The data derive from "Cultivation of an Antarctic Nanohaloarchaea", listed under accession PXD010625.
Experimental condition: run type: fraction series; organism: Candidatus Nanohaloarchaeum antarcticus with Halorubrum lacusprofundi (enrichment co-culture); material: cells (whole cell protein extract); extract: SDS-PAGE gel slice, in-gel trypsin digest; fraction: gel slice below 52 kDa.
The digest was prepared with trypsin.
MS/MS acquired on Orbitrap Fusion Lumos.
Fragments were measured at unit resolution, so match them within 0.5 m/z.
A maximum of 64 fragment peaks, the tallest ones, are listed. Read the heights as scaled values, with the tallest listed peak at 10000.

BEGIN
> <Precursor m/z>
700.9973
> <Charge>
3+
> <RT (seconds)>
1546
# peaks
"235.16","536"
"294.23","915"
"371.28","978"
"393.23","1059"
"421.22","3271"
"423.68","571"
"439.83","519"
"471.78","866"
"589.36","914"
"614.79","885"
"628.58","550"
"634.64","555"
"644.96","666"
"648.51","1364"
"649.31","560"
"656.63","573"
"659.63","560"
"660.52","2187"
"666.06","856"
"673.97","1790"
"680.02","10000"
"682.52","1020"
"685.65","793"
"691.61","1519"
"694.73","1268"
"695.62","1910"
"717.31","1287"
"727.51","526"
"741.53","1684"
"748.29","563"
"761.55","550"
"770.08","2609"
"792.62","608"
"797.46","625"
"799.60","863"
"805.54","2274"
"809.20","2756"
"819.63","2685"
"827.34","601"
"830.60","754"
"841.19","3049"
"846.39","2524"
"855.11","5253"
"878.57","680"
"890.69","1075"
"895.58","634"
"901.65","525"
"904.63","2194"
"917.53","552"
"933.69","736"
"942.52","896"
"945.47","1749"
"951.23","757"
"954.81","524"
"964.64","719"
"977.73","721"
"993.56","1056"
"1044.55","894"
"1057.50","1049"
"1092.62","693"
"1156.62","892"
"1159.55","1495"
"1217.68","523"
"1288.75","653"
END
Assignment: HN(-17.03)GEPAQEVVDHGQGVAVM(+15.99)K (confidence 0.70); alternatively other (confidence 0.30)
Neutral mass: 2099.970 Da
Peak identities: 235.16: b2 | 294.23: y2 | 393.23: y3 | 421.22: b4 | 423.68: b8(2+) | 471.78: y9(2+) | 589.36: b6 | 628.58: y12(2+) | 717.31: b7 | 741.53: b14(2+) | 770.08: b15(2+) | 792.62: y15(2+) | 805.54: y8 | 819.63: b16(2+) | 841.19: y16(2+) | 846.39: b8 | 855.11: b17(2+) | 895.58: b18-18(2+) | 904.63: b18(2+) | 917.53: a9 | 942.52: y9 | 945.47: b9 | 1044.55: b10 | 1057.50: y10 | 1156.62: y11 | 1159.55: b11